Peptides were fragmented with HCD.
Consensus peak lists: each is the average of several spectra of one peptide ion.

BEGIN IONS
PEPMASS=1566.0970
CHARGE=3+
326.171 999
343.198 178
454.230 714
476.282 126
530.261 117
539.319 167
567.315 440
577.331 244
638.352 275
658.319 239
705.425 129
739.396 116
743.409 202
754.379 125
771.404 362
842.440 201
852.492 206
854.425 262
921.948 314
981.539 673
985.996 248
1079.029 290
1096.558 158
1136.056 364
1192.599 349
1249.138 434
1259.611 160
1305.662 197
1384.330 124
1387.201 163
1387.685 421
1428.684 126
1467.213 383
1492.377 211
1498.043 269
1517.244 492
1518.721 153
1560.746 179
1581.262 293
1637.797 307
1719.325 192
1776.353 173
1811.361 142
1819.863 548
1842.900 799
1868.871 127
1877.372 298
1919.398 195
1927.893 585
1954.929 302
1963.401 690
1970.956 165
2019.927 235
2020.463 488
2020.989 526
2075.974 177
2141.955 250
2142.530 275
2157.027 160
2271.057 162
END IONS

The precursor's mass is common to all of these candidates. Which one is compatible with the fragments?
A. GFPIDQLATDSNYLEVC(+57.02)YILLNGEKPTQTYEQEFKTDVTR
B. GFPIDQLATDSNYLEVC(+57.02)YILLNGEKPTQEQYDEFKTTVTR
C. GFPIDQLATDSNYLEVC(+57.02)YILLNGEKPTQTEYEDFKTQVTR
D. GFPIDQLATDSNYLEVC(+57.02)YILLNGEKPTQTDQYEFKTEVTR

(B)
b and y ion matches: 27 for A, 34 for B, 27 for C and 27 for D.

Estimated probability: 0.99
Explained peaks:
326.171	internal-PID
454.230	internal-PIDQ
476.282	y4
530.261	b5
567.315	internal-PIDQL
577.331	y5
638.352	internal-PIDQLA
658.319	b6
705.425	y6
743.409	a7
754.379	b7-NH3
771.404	b7
842.440	b8
852.492	y7
921.948	y15^2+
981.539	y8
985.996	y16^2+
1079.029	y18^2+
1096.558	y9
1136.056	y19^2+
1192.599	y20^2+
1249.138	y21^2+
1259.611	b12
1305.662	y22^2+
1387.201	y23^2+
1387.685	y11
1467.213	y24^2+
1518.721	b14-NH3
1581.262	y26^2+
1637.797	y27^2+
1719.325	b30^2+
1776.353	y29^2+
1811.361	y30-NH3^2+
1819.863	y30^2+
1842.900	y15
1868.871	y31-NH3^2+
1877.372	y31^2+
1919.398	y32-NH3^2+
1927.893	y32^2+
1954.929	y33-NH3^2+
1963.401	y33^2+
1970.956	y16
2019.927	y34^2+
2157.027	y18
2271.057	y19